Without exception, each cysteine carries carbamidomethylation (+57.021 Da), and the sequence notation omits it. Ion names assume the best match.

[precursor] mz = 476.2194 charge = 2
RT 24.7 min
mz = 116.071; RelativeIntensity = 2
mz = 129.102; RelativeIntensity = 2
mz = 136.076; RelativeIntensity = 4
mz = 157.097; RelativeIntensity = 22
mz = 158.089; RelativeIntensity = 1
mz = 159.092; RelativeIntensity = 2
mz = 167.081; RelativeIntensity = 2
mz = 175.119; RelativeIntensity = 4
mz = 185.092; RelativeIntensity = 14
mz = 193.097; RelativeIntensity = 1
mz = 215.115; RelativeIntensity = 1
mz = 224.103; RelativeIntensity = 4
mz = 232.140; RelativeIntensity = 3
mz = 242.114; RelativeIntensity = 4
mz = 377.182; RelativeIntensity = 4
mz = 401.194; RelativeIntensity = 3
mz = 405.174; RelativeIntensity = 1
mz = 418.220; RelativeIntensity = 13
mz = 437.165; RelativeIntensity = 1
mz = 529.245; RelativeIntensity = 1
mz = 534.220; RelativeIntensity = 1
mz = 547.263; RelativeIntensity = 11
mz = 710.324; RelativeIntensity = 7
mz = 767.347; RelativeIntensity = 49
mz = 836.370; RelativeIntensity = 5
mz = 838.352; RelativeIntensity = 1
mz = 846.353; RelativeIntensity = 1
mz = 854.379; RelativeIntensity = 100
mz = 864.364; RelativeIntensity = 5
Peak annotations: 175.119 is y1 +R, 232.140 is y2 +G, 418.220 is y3 +W, 547.263 is y4 +E, 710.324 is y5 +Y, 767.347 is y6 +G, 854.379 is y7 +S, 185.092 is b2 +PS, 242.114 is b3 +G, 405.174 is b4 +Y, 534.220 is b5 +E, 215.115 is y2-NH3, 401.194 is y3-NH3, 836.370 is y7-H2O, 167.081 is b2-H2O, 224.103 is b3-H2O, 157.097 is a2, 377.182 is a4, 437.165 is int SGYE, 136.076 is imm. Y, 159.092 is imm. W
ID: PSGYEWGR
ID confidence: 99%
Modifications: none
Monoisotopic mass: 950.4246 Da
Mass error: -0.4 ppm
Intensity explained: 94%
Bond coverage: 7 of 7
Precursor neutral mass: 950.424 Da

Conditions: Taxonomy: Homo sapiens. Sample conditions: material: cell lysate affinity pull-down. The digestion used trypsin. The peptide ions were fragmented by HCD; the mass spectrometer was Q Exactive Plus.